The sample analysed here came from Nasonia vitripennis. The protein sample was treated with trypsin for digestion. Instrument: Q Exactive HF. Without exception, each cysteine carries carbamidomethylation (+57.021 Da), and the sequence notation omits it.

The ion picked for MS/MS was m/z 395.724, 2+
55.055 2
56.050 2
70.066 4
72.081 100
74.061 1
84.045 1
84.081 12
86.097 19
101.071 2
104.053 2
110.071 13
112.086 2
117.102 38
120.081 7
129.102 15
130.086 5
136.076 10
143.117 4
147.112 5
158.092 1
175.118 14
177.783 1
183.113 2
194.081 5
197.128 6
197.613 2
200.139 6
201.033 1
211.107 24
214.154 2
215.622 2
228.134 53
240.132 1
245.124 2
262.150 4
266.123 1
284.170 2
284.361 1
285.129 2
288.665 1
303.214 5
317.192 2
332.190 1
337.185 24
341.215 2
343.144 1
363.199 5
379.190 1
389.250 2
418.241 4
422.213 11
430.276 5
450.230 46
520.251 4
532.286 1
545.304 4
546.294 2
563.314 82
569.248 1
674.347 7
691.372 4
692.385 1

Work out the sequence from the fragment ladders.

Neutral precursor mass: 789.433 Da, from m/z 395.724 at charge 2+.

The y-ion series, read from the C-terminus, with a start of 19.018 (water plus a proton):
y1 175.118: +156.100 = R
y2 262.150: +87.032 = S
y3 363.199: +101.049 = T
y4 450.230: +87.031 = S
y5 563.314: +113.084 = L/I
y6 691.372: +128.058 = Q
Step from the final y ion to the whole peptide (MH+): 99.07 = V

b series from the N-terminal end, starting value H+ (1.007):
b2 228.134: +227.127 = a gap (could be A + R, or L/I + N, or Q + V, in either order)
b3 341.215: +113.081 = L/I

The matched peptide is VQISTSR, calculated mass 789.434 Da. Caveat: nothing in these steps tells L from I.

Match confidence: near certain, 99%
What each peak is: Imm-V = 72.081 | Imm-T = 74.061 | Imm-Q-NH3 = 84.045 | Imm-L/I = 86.097 | Imm-Q = 101.071 | Imm-R-NH3 = 112.086 | y1-NH3 = 158.092 | y1 = 175.118 | a2 = 200.139 | b2-NH3 = 211.107 | b2 = 228.134 | y2-NH3 = 245.124 | y2 = 262.150 | y6-H2O 2+ = 337.185 | b3 = 341.215 | y3 = 363.199 | y4 = 450.230 | y5-H2O = 545.304 | y5 = 563.314 | y6-NH3 = 674.347 | y6 = 691.372